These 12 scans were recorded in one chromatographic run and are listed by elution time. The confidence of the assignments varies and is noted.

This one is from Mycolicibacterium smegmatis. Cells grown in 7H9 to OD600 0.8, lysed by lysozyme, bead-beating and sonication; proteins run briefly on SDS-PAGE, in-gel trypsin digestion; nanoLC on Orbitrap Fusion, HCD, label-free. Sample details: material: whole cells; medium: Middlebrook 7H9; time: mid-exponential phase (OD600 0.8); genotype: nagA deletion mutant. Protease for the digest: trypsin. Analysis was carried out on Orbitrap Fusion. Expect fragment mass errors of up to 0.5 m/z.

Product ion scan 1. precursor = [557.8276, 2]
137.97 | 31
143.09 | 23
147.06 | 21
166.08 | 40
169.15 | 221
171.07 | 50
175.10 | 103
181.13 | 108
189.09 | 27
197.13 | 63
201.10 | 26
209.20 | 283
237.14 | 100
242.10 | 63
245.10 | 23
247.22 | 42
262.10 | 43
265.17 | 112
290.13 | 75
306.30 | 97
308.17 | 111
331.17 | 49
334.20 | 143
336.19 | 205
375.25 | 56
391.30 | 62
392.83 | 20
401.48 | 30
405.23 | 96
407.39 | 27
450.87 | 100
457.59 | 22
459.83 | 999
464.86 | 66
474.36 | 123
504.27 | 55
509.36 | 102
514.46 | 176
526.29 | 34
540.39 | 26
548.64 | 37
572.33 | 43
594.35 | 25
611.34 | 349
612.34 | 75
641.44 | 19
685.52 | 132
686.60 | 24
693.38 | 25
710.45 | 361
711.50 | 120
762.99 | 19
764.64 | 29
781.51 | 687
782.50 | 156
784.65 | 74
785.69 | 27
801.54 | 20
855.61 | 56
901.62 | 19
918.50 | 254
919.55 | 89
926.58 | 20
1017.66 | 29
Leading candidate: PVHAVHVISR
Confidence: high
PTMs: none | Molecular formula: C50H83N17O12 | Protein match: Pup deamidase/depupylase (dop, A0QZ49) | Observed mass: 1113.641 Da | Stretches of unproven order: none
Peak identities:
169.15 a2
175.10 y1
197.13 b2
245.10 y2-NH3
262.10 y2
306.30 y5++ or a3
334.20 b3
375.25 y3
391.30 y7++
405.23 b4
450.87 y8-H2O++
459.83 y8++
474.36 y4
504.27 b5
509.36 y9++
594.35 y5-NH3
611.34 y5
612.34 y5 iso1
641.44 b6
693.38 y6-NH3
710.45 y6
711.50 y6 iso1
781.51 y7
782.50 y7 iso1
918.50 y8
919.55 y8 iso1
1017.66 y9

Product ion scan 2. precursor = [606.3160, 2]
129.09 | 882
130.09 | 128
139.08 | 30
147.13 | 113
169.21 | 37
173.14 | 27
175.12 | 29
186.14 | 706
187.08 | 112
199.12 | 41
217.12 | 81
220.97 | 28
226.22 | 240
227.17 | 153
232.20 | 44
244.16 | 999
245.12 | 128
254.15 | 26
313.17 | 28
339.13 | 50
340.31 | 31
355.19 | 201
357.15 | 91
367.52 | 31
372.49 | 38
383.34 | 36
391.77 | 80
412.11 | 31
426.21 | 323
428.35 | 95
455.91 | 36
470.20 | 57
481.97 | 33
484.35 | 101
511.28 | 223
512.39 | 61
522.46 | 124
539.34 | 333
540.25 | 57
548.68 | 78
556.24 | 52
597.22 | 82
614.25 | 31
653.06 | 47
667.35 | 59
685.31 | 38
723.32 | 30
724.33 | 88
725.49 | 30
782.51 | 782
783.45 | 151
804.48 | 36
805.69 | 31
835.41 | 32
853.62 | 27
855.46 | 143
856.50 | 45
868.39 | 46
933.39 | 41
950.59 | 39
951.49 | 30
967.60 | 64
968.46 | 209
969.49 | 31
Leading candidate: N(+0.98)EGKPEQALPK
Confidence: high
PTMs: deamidation on N1 | Molecular formula: C52H86N14O19 | Protein match: Elongation factor Ts (tsf, A0QVB9) | Observed mass: 1210.617 Da | Stretches of unproven order: N1-E2, P5-Q7
Peak identities:
129.09 y1-H2O
147.13 y1
217.12 a2
226.22 y2-H2O
244.16 y2
245.12 b2
357.15 y3
391.77 y7++
412.11 b4-H2O
428.35 y4
455.91 y8++
484.35 y9++
539.34 y5-NH3
540.25 y5-NH3 iso1
597.22 prec-H2O++
667.35 y6-H2O
782.51 y7
783.45 y7 iso1
855.46 b8
856.50 b8 iso1
967.60 y9
968.46 b9
969.49 b9 iso1

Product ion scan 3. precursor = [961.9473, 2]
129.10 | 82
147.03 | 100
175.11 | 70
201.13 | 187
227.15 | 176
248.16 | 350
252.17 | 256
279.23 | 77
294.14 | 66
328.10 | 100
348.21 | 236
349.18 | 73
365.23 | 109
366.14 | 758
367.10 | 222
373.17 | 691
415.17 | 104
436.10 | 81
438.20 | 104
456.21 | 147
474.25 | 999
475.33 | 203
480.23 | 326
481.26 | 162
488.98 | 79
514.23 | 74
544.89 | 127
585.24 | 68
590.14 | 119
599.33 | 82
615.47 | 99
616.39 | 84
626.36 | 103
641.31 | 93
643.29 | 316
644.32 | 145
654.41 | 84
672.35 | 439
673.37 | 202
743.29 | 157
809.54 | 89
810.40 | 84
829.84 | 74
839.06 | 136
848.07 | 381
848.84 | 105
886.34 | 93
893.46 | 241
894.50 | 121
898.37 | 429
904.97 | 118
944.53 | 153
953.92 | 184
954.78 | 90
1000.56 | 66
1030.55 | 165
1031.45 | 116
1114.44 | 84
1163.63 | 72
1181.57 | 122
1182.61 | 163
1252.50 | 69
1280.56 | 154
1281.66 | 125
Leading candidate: DIHNYVEQ(+0.98)NHPTPETK
Confidence: medium
Alternative assignments: DIHNYVEQN(+0.98)HPTPETK - very low
Same sequence; the site is what is uncertain.
Protein match: Aconitate hydratase A (acnA, A0QX20) | Observed mass: 1921.880 Da
Peak identities for the first candidate:
129.10 y1-H2O
147.03 y1
201.13 a2
248.16 y2
348.21 b3-H2O
366.14 b3
367.10 b3 iso1
456.21 y4-H2O
474.25 y4
475.33 y4 iso1
480.23 b4
626.36 b10++ or b5-NH3
643.29 b5
644.32 b5 iso1
654.41 y6-H2O
672.35 y6
673.37 y6 iso1
809.54 y7
848.07 y14++
1000.56 b8
1114.44 b9
1163.63 y10-H2O
1181.57 y10
1280.56 y11
1281.66 y11 iso1

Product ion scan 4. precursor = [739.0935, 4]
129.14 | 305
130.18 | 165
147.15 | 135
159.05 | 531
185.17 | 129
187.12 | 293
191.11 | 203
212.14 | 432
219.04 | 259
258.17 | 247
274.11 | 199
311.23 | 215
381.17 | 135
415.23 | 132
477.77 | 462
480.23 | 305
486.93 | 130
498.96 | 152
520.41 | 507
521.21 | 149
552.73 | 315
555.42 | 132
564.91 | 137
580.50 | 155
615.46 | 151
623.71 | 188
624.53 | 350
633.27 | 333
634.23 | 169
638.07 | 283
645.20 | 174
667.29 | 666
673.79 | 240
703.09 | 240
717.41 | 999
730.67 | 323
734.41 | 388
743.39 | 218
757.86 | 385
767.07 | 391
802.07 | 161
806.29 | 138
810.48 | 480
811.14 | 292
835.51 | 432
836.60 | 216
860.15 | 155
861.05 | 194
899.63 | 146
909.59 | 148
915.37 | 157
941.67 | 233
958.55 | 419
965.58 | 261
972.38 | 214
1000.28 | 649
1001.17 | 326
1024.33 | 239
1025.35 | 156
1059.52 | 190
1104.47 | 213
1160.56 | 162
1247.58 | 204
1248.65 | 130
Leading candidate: ESRM(+15.99)SGEC(+57.02)APNVSVSVSTSHTTISGGGSR
Confidence: high
PTMs: oxidation on M4 and carbamidomethylation on C8 | Molecular formula: C115H193N39O48S2 | Protein match: Keratin, type II cytoskeletal 1 (KRT1, P04264) | Observed mass: 2952.345 Da | Stretches of unproven order: E1-R3, M4-A9, P10-N11, S24-R29
Peak identities:
187.12 b3++
415.23 y5-H2O
486.93 y10++
520.41 y6
521.21 y6 iso1
624.53 y13++
633.27 y7
634.23 y7 iso1
673.79 y14++
717.41 y15++
734.41 y8
767.07 y16++
810.48 y17++
835.51 y9
836.60 y9 iso1
860.15 y18++
965.58 y20++
972.38 y10
1024.33 b9
1025.35 b9 iso1
1059.52 y11
1104.47 b10-NH3
1160.56 y12
1247.58 y13
1248.65 y13 iso1

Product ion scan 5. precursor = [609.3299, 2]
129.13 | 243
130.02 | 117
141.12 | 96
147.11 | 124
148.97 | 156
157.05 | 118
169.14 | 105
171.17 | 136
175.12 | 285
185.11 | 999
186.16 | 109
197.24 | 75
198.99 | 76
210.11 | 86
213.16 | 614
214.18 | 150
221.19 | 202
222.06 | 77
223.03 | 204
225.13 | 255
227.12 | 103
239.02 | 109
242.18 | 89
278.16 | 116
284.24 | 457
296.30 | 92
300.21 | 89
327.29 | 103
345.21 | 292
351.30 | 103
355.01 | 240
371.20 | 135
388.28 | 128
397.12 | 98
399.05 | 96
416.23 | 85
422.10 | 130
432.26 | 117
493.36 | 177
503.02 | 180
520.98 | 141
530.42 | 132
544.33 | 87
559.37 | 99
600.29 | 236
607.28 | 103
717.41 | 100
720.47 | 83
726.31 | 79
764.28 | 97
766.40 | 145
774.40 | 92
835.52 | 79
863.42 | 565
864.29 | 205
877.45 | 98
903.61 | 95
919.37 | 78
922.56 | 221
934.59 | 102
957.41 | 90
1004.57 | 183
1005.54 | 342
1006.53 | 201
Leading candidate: IVAAPASDAAGFK
Confidence: high
PTMs: none | Molecular formula: C55H88N14O17 | Protein match: ATP synthase subunit alpha (atpA, A0R202) | Observed mass: 1216.645 Da | Stretches of unproven order: I1-V2, A6-D8, G11-F12
Peak identities:
129.13 y1-H2O
147.11 y1
185.11 a2
213.16 b2
284.24 b3
327.29 a4
351.30 y3
432.26 y9++
493.36 y5
600.29 prec-H2O++
766.40 y8
863.42 y9
864.29 y9 iso1
934.59 y10
1005.54 y11
1006.53 y11 iso1

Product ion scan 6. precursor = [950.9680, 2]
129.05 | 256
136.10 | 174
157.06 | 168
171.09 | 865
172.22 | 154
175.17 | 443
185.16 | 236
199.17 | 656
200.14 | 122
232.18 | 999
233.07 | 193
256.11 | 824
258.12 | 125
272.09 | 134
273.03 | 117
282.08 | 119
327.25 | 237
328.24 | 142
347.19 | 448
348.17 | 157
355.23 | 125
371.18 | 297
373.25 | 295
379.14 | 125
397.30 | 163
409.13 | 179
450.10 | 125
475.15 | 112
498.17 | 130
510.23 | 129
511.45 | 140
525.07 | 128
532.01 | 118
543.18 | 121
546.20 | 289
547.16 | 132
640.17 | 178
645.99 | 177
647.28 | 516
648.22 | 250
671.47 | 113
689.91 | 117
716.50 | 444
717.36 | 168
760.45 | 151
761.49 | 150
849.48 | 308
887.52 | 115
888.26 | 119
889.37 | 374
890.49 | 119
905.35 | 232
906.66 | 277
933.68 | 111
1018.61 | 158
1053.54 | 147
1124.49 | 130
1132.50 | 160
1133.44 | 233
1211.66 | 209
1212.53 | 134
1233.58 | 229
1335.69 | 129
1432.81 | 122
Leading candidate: VVGVDPTTNEEITAQN(+0.98)GR
Confidence: high
PTMs: deamidation on N16 | Molecular formula: C78H129N23O32 | Protein match: DNA topoisomerase 1 (topA, A0R5D9) | Observed mass: 1899.921 Da | Stretches of unproven order: P6-T7
Peak identities:
157.06 y1-H2O
171.09 a2
175.17 y1
199.17 b2
232.18 y2
256.11 b3
327.25 a4
347.19 y3
355.23 b4
475.15 y4
546.20 y5
547.16 y5 iso1
647.28 y6
648.22 y6 iso1
716.50 y13++
760.45 y7
889.37 y8
890.49 y8 iso1
1018.61 y9
1124.49 b11-NH3
1132.50 y10
1233.58 y11

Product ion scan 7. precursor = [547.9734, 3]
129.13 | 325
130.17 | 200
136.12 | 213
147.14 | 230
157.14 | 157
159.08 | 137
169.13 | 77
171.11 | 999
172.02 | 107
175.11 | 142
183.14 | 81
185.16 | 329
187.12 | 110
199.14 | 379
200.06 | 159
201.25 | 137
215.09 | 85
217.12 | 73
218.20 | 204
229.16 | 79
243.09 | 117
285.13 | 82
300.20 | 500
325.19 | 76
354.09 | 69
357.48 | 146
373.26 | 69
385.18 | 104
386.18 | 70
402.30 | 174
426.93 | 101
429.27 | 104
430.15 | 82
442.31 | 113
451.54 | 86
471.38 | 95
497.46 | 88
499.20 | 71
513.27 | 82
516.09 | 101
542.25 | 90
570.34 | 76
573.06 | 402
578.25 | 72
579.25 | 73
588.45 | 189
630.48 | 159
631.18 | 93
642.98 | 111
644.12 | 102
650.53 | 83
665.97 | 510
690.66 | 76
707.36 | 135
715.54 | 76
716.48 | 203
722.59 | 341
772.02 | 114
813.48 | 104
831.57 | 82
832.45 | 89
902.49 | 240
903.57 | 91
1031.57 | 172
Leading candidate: VVIADLQ(+0.98)ADKGEALAK
Confidence: high
PTMs: deamidation on Q7 | Molecular formula: C72H124N18O25 | Observed mass: 1640.898 Da | Stretches of unproven order: G11-E12, A13-L14
Peak identities:
129.13 y1-H2O
147.14 y1
171.11 a2
199.14 b2
218.20 y2
402.30 y4
542.25 prec-H2O+++
570.34 y6-H2O
573.06 y11++
588.45 y6
630.48 y12++
665.97 y13++
716.48 y7
722.59 y14++
772.02 y15++
813.48 y8-H2O
831.57 y8
902.49 y9
903.57 y9 iso1
1031.57 y10

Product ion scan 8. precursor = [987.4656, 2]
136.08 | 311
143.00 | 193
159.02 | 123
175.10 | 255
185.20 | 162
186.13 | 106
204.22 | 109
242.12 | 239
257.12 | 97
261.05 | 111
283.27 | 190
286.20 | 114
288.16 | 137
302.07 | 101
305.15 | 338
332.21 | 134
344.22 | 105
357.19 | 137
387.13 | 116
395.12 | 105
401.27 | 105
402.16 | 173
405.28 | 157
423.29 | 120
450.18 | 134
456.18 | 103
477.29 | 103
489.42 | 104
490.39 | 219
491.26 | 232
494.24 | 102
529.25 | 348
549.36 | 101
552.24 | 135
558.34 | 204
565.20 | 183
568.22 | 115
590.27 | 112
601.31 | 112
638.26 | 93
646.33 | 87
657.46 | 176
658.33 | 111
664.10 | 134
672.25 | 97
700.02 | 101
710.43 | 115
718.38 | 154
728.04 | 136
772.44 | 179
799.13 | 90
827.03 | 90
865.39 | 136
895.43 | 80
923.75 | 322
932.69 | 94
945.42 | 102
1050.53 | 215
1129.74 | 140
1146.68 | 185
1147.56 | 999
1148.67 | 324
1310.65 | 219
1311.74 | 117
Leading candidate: AAVDSGYYPGQFQVGQ(+0.98)TGK
Confidence: fairly high
PTMs: deamidation on Q16 | Molecular formula: C88H128N22O30 | Protein match: Electron transfer flavoprotein alpha-subunit (etfA, I7FZT6) | Observed mass: 1972.917 Da | Stretches of unproven order: S5-Y7, G10-Q11, G15-Q16, G18-K19
Peak identities:
136.08 Imm-Y
143.00 b2
204.22 y2
242.12 b3
288.16 y3-NH3
305.15 y3
357.19 b4
491.26 y5
590.27 y6
646.33 b7-H2O
718.38 y7
865.39 y8
1050.53 y10
1147.56 y11
1148.67 y11 iso1
1310.65 y12
1311.74 y12 iso1

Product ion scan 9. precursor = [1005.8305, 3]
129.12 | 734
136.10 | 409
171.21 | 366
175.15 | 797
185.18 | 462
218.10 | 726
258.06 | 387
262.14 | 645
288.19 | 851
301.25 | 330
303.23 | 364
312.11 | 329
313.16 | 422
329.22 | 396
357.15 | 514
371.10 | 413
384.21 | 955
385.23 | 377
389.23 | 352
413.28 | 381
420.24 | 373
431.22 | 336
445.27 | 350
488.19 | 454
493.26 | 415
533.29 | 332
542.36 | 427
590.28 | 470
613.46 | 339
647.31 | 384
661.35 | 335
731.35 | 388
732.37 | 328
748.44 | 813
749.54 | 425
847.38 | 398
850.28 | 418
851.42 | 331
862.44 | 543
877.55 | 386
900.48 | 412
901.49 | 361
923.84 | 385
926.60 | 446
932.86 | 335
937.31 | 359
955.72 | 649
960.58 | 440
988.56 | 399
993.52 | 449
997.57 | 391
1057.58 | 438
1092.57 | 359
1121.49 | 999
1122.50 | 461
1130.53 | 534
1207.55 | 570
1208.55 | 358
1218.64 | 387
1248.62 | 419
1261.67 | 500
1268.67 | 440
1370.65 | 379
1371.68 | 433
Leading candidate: VFHHTEVDDKFSGQGLAGELVSAGLSDAK selected as M+1
Confidence: low
Alternative assignments: VFHHTEVDDKFSGQ(+0.98)GLAGELVSAGLSDAK - very low
The 1 Da shift has two readings: isotope or deamidation.
Observed mass: 3014.470 Da (M+1 peak)
Peak identities for the first candidate:
129.12 y1-H2O
218.10 y2
384.21 b3
420.24 y4
533.29 y5
590.28 y6
661.35 y7
748.44 y8
749.54 y8 iso1
847.38 y9
960.58 y10

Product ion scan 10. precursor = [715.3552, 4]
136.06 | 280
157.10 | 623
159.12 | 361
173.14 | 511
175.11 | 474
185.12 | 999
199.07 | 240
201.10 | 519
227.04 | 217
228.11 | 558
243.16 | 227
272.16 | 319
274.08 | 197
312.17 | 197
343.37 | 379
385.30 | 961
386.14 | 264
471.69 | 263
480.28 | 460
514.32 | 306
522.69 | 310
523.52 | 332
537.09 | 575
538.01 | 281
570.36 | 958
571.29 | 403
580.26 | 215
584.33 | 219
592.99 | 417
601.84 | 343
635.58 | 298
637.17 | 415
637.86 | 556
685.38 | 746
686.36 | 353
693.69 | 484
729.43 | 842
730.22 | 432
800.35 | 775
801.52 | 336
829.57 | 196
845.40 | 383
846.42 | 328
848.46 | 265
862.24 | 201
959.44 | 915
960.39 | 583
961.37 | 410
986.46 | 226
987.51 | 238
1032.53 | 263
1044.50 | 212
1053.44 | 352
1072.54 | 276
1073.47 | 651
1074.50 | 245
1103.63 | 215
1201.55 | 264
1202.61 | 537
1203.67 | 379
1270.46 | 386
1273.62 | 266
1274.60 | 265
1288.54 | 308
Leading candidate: IADRMEENLESIALAESWDN(+0.98)GKPIR
Confidence: fairly high
PTMs: deamidation on N20 | Molecular formula: C122H196N34O43S | Observed mass: 2857.392 Da | Stretches of unproven order: I1-A2, D3-E7, G21-K22, P23-I24
Peak identities:
157.10 a2 or y1-H2O
159.12 Imm-W
175.11 y1
185.12 b2
272.16 a3
343.37 y6++
385.30 y3
386.14 y3 iso1
480.28 b8++
570.36 y5
571.29 y5 iso1
685.38 y6
686.36 y6 iso1
693.69 y12++
729.43 y13++
800.35 y7
801.52 y7 iso1
829.57 y15++
845.40 b7
959.44 b8
960.39 b8 iso1
986.46 y8
1044.50 a9
1072.54 b9
1073.47 y9
1074.50 y9 iso1
1201.55 b10
1202.61 y10
1203.67 y10 iso1
1273.62 y11
1274.60 y11 iso1
1288.54 b11

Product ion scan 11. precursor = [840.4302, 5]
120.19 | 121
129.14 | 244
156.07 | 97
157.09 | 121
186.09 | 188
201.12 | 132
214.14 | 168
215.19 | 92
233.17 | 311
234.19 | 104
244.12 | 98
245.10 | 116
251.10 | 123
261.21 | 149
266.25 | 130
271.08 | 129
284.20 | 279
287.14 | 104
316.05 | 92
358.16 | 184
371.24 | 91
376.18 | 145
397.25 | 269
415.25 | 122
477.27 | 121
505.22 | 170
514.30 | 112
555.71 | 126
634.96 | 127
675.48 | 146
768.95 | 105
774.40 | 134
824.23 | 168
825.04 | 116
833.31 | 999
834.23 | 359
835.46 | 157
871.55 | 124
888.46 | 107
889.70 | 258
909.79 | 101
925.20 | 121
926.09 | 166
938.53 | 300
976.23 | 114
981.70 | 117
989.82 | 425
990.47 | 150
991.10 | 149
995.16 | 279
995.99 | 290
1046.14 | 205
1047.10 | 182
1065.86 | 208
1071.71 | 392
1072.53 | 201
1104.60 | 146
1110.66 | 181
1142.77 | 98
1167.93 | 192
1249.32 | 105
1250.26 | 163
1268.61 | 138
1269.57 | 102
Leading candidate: LFDELGVNVNN(+0.98)GLSDLYDKIEALPASQREEIIEDLHK
Confidence: low
Alternative assignments: LFDELGVNVNNGLSDLYDKIEALPASQ(+0.98)REEIIEDLHK - very low; LFDELGVNVN(+0.98)NGLSDLYDKIEALPASQREEIIEDLHK - very low
Same sequence; the site is what is uncertain.
Protein match: Isocitrate dehydrogenase [NADP] (MSMEG_1654, A0QSZ3) | Observed mass: 4197.115 Da
Peak identities for the first candidate:
120.19 Imm-F
129.14 y1-H2O
233.17 a2
261.21 b2
266.25 y2-H2O
284.20 y2
358.16 b3-H2O
376.18 b3
397.25 y3
477.27 a4
505.22 b4
675.48 b6
774.40 b7
833.31 y21+++ or y14++
888.46 b8
889.70 y15++
925.20 y16++
938.53 y24+++
981.70 b18-H2O++
990.47 b18++
995.16 y26+++
1071.71 y28+++
1167.93 y20++
1249.32 y21++

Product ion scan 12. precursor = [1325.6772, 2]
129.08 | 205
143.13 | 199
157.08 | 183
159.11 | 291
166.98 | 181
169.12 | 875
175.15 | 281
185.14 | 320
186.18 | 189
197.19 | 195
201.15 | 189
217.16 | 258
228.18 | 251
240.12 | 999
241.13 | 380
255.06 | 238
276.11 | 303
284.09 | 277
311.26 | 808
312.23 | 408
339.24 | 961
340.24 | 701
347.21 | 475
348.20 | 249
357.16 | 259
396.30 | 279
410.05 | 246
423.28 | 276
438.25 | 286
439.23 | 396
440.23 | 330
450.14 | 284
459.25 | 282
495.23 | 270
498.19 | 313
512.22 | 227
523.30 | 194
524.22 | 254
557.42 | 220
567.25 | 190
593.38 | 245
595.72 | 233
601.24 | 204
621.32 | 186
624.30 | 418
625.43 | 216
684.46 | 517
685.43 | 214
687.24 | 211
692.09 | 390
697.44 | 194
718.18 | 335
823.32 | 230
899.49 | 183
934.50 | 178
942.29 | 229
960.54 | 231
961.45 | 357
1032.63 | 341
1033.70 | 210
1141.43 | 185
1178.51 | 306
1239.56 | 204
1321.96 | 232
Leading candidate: PAAVVGQSLGEAAASYFAGGLSLADATR
Confidence: fairly high
PTMs: none | Molecular formula: C116H184N32O39 | Observed mass: 2649.340 Da | Stretches of unproven order: P1-A2, Q7-L9, G10-Y16, F17-A18, G19-D25
Peak identities:
157.08 y1-H2O
169.12 b2
175.15 y1
240.12 b3
276.11 y2
339.24 b4
347.21 y3
438.25 b5
495.23 b6
823.32 b9
960.54 y10
1178.51 y12